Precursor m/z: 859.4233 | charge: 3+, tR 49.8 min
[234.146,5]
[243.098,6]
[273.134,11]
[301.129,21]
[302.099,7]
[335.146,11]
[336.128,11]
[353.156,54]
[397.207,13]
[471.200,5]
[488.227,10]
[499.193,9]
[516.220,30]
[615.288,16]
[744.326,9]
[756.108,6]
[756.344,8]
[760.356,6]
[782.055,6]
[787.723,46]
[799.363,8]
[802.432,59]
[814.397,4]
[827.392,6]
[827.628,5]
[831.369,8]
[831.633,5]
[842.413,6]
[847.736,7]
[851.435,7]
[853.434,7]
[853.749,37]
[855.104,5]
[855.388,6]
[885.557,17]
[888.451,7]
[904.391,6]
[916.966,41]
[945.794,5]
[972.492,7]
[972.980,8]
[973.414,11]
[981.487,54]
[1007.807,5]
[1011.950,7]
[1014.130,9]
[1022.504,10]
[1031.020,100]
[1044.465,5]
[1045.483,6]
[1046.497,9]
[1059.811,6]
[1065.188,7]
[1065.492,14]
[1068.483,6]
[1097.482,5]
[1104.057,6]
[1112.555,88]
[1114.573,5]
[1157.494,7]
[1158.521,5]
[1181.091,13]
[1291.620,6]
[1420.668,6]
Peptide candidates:
- TNHYVEGGDFGNREDKINELLR - 90%
Modifications: none; Elemental formula: C110H170N34O38; Precursor mass error: +2.5 ppm; Intensity explained: 71%; Cleavages seen: 8 of 21; Measured neutral mass: 2575.248 Da; Stretches of unproven order: T1-N2, G8-D9, F10-D15, K16-R22
Labelled peaks:
885.557,y7
802.432,y13 2+
888.451,y15 2+
916.966,y16 2+
981.487,y17 2+
1031.020,y18 2+
1112.555,y19 2+
1181.091,y20 2+
787.723,y20 3+
353.156,b3
516.220,b4
615.288,b5
744.326,b6
851.435,y14-NH3 2+
972.980,y17-NH3 2+
1022.504,y18-NH3 2+
335.146,b3-H2O
336.128,b3-NH3
499.193,b4-NH3
488.227,a4
853.749,precursor-NH3 3+
273.134,int(HY-CO)
301.129,int(HY)

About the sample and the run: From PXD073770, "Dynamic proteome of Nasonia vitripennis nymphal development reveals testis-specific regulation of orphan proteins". Species: Nasonia vitripennis. The proteins underwent trypsin digestion. The peptides were measured on Q Exactive HF.